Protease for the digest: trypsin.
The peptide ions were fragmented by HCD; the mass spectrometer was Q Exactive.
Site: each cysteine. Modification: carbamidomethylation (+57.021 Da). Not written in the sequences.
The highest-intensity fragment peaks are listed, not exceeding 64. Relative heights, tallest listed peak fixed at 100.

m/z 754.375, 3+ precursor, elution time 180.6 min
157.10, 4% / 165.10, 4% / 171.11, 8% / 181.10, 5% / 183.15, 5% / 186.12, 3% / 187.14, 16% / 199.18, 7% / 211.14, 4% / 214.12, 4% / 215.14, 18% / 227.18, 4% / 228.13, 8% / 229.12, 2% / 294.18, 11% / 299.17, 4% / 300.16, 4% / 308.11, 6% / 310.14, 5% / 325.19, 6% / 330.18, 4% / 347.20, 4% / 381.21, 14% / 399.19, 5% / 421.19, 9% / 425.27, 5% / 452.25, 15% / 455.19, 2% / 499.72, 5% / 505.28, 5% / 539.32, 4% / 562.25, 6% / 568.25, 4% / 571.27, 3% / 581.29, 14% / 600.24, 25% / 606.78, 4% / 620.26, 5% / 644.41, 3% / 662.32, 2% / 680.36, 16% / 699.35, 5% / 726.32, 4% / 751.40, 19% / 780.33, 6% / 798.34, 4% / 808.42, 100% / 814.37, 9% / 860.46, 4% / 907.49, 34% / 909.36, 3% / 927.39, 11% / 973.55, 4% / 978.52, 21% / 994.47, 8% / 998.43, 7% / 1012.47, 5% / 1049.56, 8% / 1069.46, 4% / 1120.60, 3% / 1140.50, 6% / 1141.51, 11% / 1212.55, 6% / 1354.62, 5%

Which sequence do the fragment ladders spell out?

Precursor m/z 754.375, charge 3+, neutral mass 2260.103 Da.

The y series is read from the C-terminus and starts from water plus a proton (19.018):
y2 294.18: +275.16 = a gap that may be F + K (this step gives no order)
y3 381.21: +87.03 = S
y4 452.25: +71.04 = A
y5 581.29: +129.04 = E
y6 680.36: +99.07 = V
y7 751.40: +71.04 = A
y8 808.42: +57.02 = G
y9 907.49: +99.07 = V
y10 978.52: +71.03 = A
y11 1049.56: +71.04 = A
y12 1120.60: +71.04 = A
Intact peptide (MH+) less the final y ion: 1140.51 = a stretch of undetermined residues

b series, read from the N-terminus, beginning at a proton (1.007):
b2 215.14: +214.13 = a gap that may be L/I + T (this step gives no order)
b4 425.27: +210.13 = a gap that may be L/I + P (this step gives no order)
b5 539.32: +114.05 = N
b6 699.35: +160.03 = C(+57.02)
b7 814.37: +115.02 = D
b9 1012.47: +198.10 = a gap that may be P + T (this step gives no order)
b10 1141.51: +129.04 = E
b11 1212.55: +71.04 = A
b13 1354.62: +142.07 = a mass that would fit A + A

That gives (214.13 Da)(210.13 Da)NCD(198.10 Da)EAAAVGAVEAS(275.16 Da); these steps do not settle the rest.

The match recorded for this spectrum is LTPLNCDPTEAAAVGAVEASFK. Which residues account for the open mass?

LT weighs 214.132, for the gap of 214.13.
PL weighs 210.137, for the gap of 210.13.
PT weighs 198.100, for the gap of 198.10.
FK weighs 275.163, for the gap of 275.16.
Calculated mass 2260.105 Da; observed 2260.103 Da.

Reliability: very high, 99%
Peak assignments:
ion	m/z
y2+	294.18
y3+	381.21
y4+	452.25
y5+	581.29
y6+	680.36
y7+	751.40
y8+	808.42
y9+	907.49
y10+	978.52
y11+	1049.56
y12+	1120.60
b2+	215.14
b4+	425.27
b5+	539.32
b6+	699.35
b7+	814.37
b9+	1012.47
b10+	1141.51
b11+	1212.55
b13+	1354.62
b9-H2O+	994.47
a2+	187.14
internal-VG	157.10
internal-AV	171.11
internal-PL-CO	183.15
internal-PL	211.14
internal-AAA	214.12
internal-LN	228.13
internal-VE	229.12
internal-AAVG	299.17
internal-AVE	300.16
internal-PLN	325.19
internal-PTEA	399.19
internal-PLNCD	600.24